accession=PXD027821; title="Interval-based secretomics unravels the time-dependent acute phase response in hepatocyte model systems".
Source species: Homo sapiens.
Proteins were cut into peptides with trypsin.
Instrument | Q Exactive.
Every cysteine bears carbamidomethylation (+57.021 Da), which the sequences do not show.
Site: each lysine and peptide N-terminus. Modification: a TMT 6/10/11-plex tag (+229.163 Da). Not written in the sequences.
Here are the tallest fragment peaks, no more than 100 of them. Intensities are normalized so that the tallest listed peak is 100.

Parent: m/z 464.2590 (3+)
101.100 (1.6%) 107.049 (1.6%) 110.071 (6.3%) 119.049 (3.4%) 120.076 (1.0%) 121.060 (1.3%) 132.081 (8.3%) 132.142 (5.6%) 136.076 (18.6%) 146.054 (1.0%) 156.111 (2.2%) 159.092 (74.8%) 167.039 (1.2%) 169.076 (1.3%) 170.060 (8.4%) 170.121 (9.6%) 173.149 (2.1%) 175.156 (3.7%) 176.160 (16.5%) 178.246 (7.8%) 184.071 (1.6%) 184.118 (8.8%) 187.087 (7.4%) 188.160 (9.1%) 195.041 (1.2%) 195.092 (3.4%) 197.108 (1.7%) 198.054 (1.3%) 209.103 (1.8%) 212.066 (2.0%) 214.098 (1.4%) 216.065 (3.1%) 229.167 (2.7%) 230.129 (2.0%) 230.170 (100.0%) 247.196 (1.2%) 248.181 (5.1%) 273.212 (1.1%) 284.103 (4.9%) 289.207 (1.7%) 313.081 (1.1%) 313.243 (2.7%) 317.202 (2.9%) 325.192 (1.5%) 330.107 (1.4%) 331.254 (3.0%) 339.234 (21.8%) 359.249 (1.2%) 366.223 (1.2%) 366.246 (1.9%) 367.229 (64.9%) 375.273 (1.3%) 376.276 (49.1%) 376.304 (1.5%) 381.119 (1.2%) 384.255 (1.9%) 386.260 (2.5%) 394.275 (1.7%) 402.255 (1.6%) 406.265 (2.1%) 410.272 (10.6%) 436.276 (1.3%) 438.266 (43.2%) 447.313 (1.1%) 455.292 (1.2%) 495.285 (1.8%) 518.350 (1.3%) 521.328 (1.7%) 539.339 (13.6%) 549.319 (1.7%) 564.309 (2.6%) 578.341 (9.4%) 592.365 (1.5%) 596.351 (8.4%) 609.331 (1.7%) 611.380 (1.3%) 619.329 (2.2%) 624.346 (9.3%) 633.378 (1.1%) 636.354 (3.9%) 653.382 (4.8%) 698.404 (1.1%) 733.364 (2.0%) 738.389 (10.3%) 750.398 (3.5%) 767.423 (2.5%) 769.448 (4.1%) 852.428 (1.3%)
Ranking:
  HAWNNYK: very high
Chemical formula: C59[13C]8H97N15[15N]2O15
Monoisotopic mass: 1389.7559 Da
Mass error: -0.5 ppm
Protein: Mannosyl-oligosaccharide 1,2-alpha-mannosidase IA (MAN1A1, P33908)
Position in protein: 205-211
Species: Homo sapiens
Observed mass: 1389.755 Da
Order not shown by the fragments: none
Marked peaks:
376.276 → y1
539.339 → y2
653.382 → y3
767.423 → y4
367.229 → b1
184.118 → b1++
438.266 → b2
624.346 → b3
738.389 → b4
852.428 → b5
359.249 → y1-NH3
521.328 → y2-H2O
636.354 → y3-NH3
750.398 → y4-NH3
339.234 → a1
410.272 → a2
596.351 → a3
110.071 → imm H
136.076 → imm Y
159.092 → imm W
230.170 → tag ion